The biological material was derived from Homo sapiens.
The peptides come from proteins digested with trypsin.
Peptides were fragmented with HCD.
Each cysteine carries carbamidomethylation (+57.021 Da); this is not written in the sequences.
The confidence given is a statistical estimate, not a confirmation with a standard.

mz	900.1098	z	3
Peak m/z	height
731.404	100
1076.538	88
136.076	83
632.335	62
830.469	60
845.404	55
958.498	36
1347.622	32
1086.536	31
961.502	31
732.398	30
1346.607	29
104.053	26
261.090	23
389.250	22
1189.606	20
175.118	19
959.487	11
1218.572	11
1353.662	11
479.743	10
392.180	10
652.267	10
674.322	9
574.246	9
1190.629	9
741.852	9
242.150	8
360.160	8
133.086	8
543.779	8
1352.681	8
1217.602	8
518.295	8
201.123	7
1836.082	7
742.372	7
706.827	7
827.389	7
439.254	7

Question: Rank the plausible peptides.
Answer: APPTYDTVLQMEYLDMVVNETLR - 99%

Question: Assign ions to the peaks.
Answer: 731.404 y6, 1076.538 y9, 136.076 imm. Y, 632.335 y5, 830.469 y7, 845.404 b8, 958.498 b9, 1347.622 b12 isotope, 1086.536 b10, 961.502 y8, 1346.607 b12, 104.053 imm. M, 261.090 ME internal, 389.250 y3, 1189.606 y10, 175.118 y1, 392.180 YLD internal, 574.246 PPTYD internal, 242.150 LQ internal, 360.160 LDM internal, 1352.681 y11, 1217.602 b11, 518.295 y4, 201.123 TV internal, 827.389 b8-H2O

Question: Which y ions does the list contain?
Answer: y1, y3, y4, y5, y6, y7, y8, y9, y10 and y11.